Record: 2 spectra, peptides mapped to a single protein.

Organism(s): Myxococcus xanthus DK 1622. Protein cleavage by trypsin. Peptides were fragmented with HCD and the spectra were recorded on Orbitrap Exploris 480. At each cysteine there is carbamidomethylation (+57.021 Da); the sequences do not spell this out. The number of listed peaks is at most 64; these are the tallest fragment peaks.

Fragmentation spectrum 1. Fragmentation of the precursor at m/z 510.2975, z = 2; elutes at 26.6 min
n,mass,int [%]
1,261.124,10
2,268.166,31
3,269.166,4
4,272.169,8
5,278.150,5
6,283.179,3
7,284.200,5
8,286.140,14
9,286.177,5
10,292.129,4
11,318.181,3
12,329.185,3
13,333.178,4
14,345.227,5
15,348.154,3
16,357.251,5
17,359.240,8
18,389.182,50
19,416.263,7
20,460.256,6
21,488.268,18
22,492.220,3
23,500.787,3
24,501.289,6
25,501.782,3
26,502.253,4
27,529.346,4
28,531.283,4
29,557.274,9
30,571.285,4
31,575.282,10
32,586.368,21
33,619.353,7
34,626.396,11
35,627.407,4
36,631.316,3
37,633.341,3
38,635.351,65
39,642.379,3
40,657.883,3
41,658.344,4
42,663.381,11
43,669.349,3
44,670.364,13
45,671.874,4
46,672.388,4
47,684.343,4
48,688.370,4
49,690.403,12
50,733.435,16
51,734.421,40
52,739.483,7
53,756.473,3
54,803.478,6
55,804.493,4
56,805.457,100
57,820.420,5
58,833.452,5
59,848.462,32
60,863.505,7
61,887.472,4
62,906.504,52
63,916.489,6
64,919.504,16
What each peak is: y3 359.240 | y5 635.351 | y5²⁺ 318.181 | y6 734.421 | y7 805.457 | y8 906.504 | b3 286.177 | b3-H2O 268.166 | prec-H2O²⁺ 501.289 | prec-NH3²⁺ 501.782 | int(FEA) 348.154
Peptide matches:
#1 ITAVFEAIR: 99%
Apparently also in the isolation window: VADFGLAGIR, charge 2, m/z 509.78; its peaks: b3 286.140 | y3 345.227 | y4 416.263 | y5 529.346 | y6 586.368 | y7 733.435 | y8 848.462 | y9 919.504

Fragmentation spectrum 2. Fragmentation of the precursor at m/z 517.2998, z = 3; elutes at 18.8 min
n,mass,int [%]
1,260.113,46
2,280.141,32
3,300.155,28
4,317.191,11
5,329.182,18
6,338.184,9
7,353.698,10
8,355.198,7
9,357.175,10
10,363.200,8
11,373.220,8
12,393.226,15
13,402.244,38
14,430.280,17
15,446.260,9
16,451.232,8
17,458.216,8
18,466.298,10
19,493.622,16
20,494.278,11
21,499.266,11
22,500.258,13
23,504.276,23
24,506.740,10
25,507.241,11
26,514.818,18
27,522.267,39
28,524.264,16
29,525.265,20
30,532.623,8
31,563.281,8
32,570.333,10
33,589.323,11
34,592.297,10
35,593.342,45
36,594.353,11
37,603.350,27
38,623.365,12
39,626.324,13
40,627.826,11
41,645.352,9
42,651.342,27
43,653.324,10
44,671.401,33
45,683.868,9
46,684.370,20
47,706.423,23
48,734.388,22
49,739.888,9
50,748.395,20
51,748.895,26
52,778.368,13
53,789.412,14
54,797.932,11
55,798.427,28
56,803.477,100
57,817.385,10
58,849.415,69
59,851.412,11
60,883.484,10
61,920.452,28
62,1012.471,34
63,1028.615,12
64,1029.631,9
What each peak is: y3 317.191 | y4 430.280 | y5 593.342 | y6 706.423 | y7 803.477 | y7²⁺ 402.244 | y8²⁺ 466.298 | y9 1028.615 | y9²⁺ 514.818 | y12²⁺ 671.401 | y13³⁺ 493.622 | b3 280.141 | b4 393.226 | b5 522.267 | y10-H2O²⁺ 570.333 | int(EPK) 355.198 | int(HALE) 451.232
Peptide matches:
#1 AHALEPKPLYLAAR: 99%
Apparently also in the isolation window: IGEGLVELKLPHGEHGGHGK, charge 4, m/z 516.78; its peaks: b3 300.155 | b4 357.175 | y6 592.297 | y10 1012.471

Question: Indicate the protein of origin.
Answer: DnaJ domain protein (MXAN_2049, Q1DAP5).

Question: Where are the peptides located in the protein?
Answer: ITAVFEAIR (100-108), AHALEPKPLYLAAR (182-195).

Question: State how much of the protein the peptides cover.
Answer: Sequence coverage: 23/285 residues, 8%.